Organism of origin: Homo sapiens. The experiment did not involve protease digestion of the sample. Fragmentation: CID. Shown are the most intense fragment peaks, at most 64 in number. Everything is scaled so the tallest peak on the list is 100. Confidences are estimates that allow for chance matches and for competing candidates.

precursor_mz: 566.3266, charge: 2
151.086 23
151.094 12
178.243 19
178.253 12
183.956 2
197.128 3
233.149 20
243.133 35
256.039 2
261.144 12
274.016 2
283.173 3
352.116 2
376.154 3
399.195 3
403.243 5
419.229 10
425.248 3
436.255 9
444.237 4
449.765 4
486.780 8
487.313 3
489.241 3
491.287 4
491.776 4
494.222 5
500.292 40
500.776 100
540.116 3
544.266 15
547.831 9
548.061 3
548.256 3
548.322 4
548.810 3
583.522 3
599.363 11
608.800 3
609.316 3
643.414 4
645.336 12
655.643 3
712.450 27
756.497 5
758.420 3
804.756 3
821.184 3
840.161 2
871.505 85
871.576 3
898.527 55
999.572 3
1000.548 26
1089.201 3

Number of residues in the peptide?
Its length is 9 residues.

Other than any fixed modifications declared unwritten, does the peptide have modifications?
Yes. The peptide carries the following: oxidation on M3.

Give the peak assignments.
500.776 [b(8)++], 871.505 [b(7)], 500.292 [y(8)-NH3++], 243.133 [y(2)-H2O], 1000.548 [b(8)], 261.144 [y(2)], 645.336 [b(5)], 436.255 [b(7)++], 756.497 [y(6)], 643.414 [y(5)], 491.776 [b(8)-H2O++], 376.154 [b(3)], 487.313 [y(4)], 489.241 [b(4)], 758.420 [b(6)]

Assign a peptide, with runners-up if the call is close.
DLM(ox)IRLLEL, firm, 99%
Likely co-fragmented peptide: RVFPVLWTL, charge 2, m/z 565.84; its peaks: 233.149 [y(2)], 403.243 [b(3)], 419.229 [y(3)], 599.363 [b(5)], 712.450 [b(6)], 898.527 [b(7)], 999.572 [b(8)]